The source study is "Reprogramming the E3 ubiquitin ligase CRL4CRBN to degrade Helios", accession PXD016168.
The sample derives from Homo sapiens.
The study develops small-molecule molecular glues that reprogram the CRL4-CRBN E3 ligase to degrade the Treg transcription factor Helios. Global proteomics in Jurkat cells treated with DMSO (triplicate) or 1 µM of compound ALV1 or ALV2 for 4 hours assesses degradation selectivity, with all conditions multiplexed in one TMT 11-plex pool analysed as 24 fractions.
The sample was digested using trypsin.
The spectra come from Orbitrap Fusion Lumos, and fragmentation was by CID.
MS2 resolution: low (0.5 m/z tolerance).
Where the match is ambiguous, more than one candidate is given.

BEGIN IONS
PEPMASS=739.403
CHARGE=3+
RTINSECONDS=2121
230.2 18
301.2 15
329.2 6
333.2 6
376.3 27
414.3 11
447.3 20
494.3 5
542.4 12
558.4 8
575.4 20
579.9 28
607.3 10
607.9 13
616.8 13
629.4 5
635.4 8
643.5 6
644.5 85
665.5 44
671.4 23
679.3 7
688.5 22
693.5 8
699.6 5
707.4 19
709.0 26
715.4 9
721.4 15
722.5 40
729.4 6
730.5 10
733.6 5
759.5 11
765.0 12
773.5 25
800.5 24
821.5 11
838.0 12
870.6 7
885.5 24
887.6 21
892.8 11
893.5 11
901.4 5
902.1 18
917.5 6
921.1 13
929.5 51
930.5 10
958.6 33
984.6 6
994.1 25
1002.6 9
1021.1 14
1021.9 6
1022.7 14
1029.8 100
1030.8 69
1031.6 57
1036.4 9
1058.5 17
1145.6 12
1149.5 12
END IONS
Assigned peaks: y1+ = 376.3 | y2+ = 447.3 | y3+ = 575.4 | y4+ = 688.5 | y5+ = 759.5 | y6+ = 887.6 | y7+ = 1002.6 | y8++ = 579.9 | y9++ = 644.5 | y10++ = 709.0 | y11++ = 773.5 | y12++ = 838.0 | y13++ = 902.1 | y14++ = 958.6 | b1+ = 301.2 | b2+ = 414.3 | b3+ = 542.4 | b4+ = 671.4 | b5+ = 800.5 | b6+ = 929.5 | b7+ = 1058.5 | b8++ = 607.9 | b9++ = 665.5 | b10++ = 729.4 | b12++ = 821.5 | b13++ = 885.5 | b14++ = 921.1 | y6-NH3+ = 870.6 | y7-H2O+ = 984.6 | y9-H2O++ = 635.4 | a4+ = 643.5 | precursor-H2O+++ = 733.6 | b6+ M+1 = 930.5
Proposed peptides:
* (+229.16)-AIQEEEERDQALQAK(+229.16), 99%
Chemical formula: C88[13C]8H160N24[15N]2O33 | Calculated monoisotopic mass: 2215.1850 Da | Intensity explained: 55% | Cleavages seen: 14 of 14 | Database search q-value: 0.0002 | Species: Homo sapiens | Order taken from the database: none